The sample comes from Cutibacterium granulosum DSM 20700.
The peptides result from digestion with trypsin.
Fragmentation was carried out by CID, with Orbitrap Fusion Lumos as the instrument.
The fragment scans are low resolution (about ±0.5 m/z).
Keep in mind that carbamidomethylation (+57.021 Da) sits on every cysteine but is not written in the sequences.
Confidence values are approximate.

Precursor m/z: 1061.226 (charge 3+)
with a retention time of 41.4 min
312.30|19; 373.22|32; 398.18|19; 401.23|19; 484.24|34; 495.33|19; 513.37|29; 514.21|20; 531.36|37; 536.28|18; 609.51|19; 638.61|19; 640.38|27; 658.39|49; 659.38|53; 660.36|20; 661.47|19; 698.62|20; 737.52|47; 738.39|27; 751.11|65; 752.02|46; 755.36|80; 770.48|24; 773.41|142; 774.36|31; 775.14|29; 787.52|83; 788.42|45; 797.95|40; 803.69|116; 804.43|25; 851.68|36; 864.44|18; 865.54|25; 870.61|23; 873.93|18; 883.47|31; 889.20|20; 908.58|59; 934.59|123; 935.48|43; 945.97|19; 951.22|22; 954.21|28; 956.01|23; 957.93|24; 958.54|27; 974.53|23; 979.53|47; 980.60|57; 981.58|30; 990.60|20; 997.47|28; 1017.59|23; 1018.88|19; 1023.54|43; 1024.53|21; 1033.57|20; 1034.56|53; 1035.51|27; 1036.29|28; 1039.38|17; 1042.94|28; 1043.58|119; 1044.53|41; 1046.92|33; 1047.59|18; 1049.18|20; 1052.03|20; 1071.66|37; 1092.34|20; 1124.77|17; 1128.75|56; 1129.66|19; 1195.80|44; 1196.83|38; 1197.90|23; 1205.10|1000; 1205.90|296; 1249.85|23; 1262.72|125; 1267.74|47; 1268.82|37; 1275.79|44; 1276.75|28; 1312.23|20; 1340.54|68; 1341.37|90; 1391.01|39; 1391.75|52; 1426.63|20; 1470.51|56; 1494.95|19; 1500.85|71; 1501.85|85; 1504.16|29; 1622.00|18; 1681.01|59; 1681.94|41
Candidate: IESATGVDPQLRPSTKPQ[Deamidated]FGHFQSNVALR, probability 45% / IESATGVDPQ[Deamidated]LRPSTKPQFGHFQSNVALR, probability 35% / IESATGVDPQLR[Deamidated]PSTKPQFGHFQSNVALR, probability 10%
From protein: Arginine--tRNA ligase (argS, A0A9X5LTM4); Organism: Cutibacterium granulosum; Precursor neutral mass: 3180.656 Da
Explained peaks (best match): 401.23 is b4, 531.36 is a6, 640.38 is b7-H2O, 658.39 is b7, 659.38 is y6, 660.36 is y6 isotope, 755.36 is b8-H2O, 770.48 is y7-NH3, 773.41 is b8, 774.36 is b8 isotope, 787.52 is y7, 788.42 is y7 isotope, 870.61 is b9, 934.59 is y8, 935.48 is y8 isotope, 954.21 is b18 2+, 1036.29 is y18 2+, 1071.66 is y9, 1128.75 is y10, 1129.66 is y10 isotope, 1205.10 is y21 2+, 1267.74 is b12, 1268.82 is b12 isotope, 1275.79 is y11, 1276.75 is y11 isotope, 1312.23 is y23 2+, 1470.51 is y27 2+, 1501.85 is y13, 1681.01 is b16, 1681.94 is b16 isotope